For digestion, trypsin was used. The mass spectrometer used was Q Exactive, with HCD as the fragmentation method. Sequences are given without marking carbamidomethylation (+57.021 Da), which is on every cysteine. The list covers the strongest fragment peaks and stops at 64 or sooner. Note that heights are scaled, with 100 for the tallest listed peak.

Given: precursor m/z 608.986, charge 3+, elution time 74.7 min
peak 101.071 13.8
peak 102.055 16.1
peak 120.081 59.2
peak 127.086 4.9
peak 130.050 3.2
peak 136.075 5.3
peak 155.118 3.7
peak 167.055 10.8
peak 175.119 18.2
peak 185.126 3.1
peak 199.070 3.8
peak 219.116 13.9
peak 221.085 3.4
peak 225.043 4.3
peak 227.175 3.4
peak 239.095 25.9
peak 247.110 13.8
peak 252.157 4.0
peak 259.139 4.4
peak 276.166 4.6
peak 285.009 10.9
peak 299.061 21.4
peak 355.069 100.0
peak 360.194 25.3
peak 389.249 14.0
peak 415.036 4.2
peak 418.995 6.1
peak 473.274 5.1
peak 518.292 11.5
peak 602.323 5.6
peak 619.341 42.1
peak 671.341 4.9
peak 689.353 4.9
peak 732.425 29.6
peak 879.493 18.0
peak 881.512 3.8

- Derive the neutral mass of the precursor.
  Taking the proton mass 1.00728 off the m/z and then multiplying by 3 gives 1823.936 Da.

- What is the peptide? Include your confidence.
  M[+15.9949]VLLESEQFLTELTR, 99%

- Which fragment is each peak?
  - y1, 175.119
- y2, 276.166
- y3, 389.249
- y4, 518.292
- y5, 619.341
- y6, 732.425
- y7, 879.493
- b2, 247.110
- b3, 360.194
- b4, 473.274
- b5, 602.323
- b6, 689.353
- y2-NH3, 259.139
- b6-H2O, 671.341
- a2, 219.116
- internal-LL, 227.175
- immonium Q, 101.071
- immonium E, 102.055
- immonium F, 120.081

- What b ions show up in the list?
  b2, b3, b4, b5 and b6.

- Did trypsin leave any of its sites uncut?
  Zero.

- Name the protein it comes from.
  Signal recognition particle 14 kDa protein (SRP14, P37108), residues 1 to 15.

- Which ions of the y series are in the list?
  y1, y2, y3, y4, y5, y6 and y7.